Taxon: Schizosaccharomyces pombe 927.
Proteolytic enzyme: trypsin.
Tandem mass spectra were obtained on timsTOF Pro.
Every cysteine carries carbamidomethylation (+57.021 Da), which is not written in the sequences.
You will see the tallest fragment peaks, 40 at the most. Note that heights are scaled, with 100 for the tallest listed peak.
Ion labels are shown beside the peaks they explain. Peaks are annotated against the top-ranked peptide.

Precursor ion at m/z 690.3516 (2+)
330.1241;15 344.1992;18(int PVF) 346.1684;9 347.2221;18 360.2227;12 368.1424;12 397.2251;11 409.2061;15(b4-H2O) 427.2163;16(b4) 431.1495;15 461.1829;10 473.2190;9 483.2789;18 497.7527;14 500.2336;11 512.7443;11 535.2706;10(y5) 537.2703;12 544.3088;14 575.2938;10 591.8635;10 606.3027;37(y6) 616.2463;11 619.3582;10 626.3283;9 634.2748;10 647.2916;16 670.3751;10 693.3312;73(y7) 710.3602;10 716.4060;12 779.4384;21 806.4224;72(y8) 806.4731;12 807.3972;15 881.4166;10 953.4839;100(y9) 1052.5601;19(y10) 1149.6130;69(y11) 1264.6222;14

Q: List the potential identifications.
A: ETPVFLSATAGMR [0.99]

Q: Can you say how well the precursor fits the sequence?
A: Calculation gives m/z 690.3530, hence an error of -2.1 ppm.